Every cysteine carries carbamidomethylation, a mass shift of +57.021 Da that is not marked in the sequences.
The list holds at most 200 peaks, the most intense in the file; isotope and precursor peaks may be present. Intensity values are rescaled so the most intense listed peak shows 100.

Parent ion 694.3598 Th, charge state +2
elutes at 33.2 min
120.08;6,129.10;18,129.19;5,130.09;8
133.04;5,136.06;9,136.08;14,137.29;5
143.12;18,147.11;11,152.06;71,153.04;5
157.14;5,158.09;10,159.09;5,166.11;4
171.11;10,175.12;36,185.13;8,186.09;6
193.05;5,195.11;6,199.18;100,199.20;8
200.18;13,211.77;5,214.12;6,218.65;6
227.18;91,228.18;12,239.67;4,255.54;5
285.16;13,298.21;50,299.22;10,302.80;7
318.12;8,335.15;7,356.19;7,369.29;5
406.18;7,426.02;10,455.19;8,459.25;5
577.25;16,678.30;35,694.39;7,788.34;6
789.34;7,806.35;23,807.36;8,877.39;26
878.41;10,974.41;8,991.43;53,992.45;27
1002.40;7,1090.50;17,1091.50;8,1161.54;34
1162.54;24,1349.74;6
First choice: LIAVNAQTGNACR
Est. probability: 0.99
Chemical formula: C56H98N20O19S
Calculated monoisotopic mass: 1386.7038 Da
Precursor error: +0.9 ppm
Intensity explained: 69%
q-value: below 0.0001
Taxon: Proteus mirabilis
Measured neutral mass: 1386.705 Da
Order not shown by the fragments: G9-N10
What each peak is: 199.18 (a2), 227.18 (b2), 991.43 (y9), 298.21 (b3), 175.12 (y1), 678.30 (y6), 1161.54 (y11), 877.39 (y8), 1162.54 (y11 iso1), 806.35 (y7), 143.12 (int(AV-CO)), 1090.50 (y10), 577.25 (y5), 285.16 (int(AVN)), 200.18 (a2 iso1), 228.18 (b2 iso1), 171.11 (int(AV)), 158.09 (y1-NH3), 299.22 (b3 iso1), 318.12 (y2-NH3), 1091.50 (y10 iso1), 807.36 (y7 iso1), 974.41 (y9-NH3), 185.13 (int(IA)), 335.15 (y2), 356.19 (int(AVNA)), 789.34 (y7-NH3), 406.18 (y3), 186.09 (int(NA)), 788.34 (y7-H2O), 133.04 (Imm-C(cam))

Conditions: The study's record names Candida albicans and Proteus mirabilis HI4320. Recorded for this sample: strain: HI4320; medium: KBM cell culture medium; treatment: none (unconditioned medium); time: 5 h. Digestion of the proteins employed trypsin. Tandem mass spectra were obtained on Q Exactive HF.